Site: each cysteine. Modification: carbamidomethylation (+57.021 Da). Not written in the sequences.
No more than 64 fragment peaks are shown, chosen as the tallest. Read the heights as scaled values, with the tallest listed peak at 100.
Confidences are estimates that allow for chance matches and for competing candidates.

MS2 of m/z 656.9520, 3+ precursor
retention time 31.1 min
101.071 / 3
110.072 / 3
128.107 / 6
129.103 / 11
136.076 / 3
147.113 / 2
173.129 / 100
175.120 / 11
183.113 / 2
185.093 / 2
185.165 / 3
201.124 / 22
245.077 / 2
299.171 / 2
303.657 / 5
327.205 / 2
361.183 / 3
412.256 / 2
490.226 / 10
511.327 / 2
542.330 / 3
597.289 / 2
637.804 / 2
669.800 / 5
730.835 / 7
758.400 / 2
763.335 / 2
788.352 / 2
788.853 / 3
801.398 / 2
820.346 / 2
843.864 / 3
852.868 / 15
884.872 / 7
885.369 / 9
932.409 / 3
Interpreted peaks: 173.129 a2+; 175.120 y1+; 183.113 b2-H2O+; 201.124 b2+; 245.077 int(ED); 361.183 y3+; 490.226 y4+; 637.804 y11-CH4SO++; 669.800 y11++; 788.352 y14-CH4SO++; 788.853 y14-CH4SO++ isotope; 820.346 y14++; 852.868 y15-CH4SO++; 884.872 y15++; 885.369 y15++ isotope; 932.409 y8-NH3+
Best match: TVEDADM[+15.9949]ELTSRDEGER
Reliability: good
Next best: none close
PTMs: oxidation on M7 | Bonds covered: 6 of 16 | Species: Homo sapiens

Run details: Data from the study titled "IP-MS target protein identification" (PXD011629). Sample conditions: material: SDS-PAGE gel band of immunoprecipitate; treatment: immunoprecipitation with monoclonal antibody; extract: antibody pull-down, in-gel digest. Protease: trypsin. MS/MS fragmentation: HCD.